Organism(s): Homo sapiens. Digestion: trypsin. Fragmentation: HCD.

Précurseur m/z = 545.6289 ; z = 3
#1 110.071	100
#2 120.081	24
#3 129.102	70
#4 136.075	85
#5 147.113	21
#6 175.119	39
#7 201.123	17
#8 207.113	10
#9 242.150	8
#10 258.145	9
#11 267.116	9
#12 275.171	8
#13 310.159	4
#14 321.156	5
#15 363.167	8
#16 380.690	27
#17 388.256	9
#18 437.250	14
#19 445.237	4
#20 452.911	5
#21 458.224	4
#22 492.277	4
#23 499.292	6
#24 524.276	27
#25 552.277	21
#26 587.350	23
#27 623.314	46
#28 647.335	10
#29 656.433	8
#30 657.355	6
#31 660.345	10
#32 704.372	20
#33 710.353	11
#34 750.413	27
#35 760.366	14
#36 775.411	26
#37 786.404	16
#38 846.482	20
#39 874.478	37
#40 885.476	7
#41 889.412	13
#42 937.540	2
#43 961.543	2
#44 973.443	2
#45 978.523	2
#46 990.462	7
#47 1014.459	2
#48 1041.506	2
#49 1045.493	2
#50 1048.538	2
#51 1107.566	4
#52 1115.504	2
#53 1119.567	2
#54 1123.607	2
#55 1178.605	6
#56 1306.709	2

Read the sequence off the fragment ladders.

The precursor appears at m/z 545.6289 with charge 3+; its neutral mass is 1633.865 Da.

Series: y; read from: C-terminus; start: water plus a proton (19.018):
y1 147.113: +128.095 = K
y2 275.171: +128.058 = Q
y3 388.256: +113.085 = L/I
y5 587.350: +199.094 = a gap that could be A + Q
y6 750.413: +163.063 = Y
y8 978.523: +228.110 = a gap that could be D + L/I, or E + V, or M + P
y9 1107.566: +129.043 = E
y10 1178.605: +71.039 = A
y11 1306.709: +128.104 = K
Step from the final y ion to the whole peptide (MH+): 328.16 = residues left unassigned

b series (read from the N-terminus; start 1.007, a proton):
b2 201.123: +200.116 = a gap that could be L/I + S, or T + V
b(n) 657.355: +456.232 = residues left unassigned
b(n) 786.404: +129.049 = E
b(n) 1048.538: +262.134 = a gap that could be V + Y
b(n) 1119.567: +71.029 = A

The complement of y 1306.709 lies 128.05 from b 201.123: Q
The complement of y 750.413 lies 99.06 from b 786.404: V
The complement of y 388.256 lies 128.06 from b 1119.567: Q

So far the sequence reads [200.116]QKAEEVYAQLQK, with masses in place of the unread parts. Mass does not tell L from I, so L stands for either.

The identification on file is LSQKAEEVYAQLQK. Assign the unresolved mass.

200.116: LS, 200.116 by calculation
Whole peptide: calculated 1633.868 Da, measured 1633.865.

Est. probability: 99%
Explained peaks:
129.102,y1-H2O
136.075,imm. Y
147.113,y1
201.123,b2
258.145,y2-NH3
275.171,y2
363.167,int YAQ
388.256,y3
458.224,int KAEE
499.292,y4-NH3
587.350,y5
657.355,b6
750.413,y6
786.404,b7
978.523,y8
1048.538,b9
1107.566,y9
1119.567,b10
1178.605,y10
1306.709,y11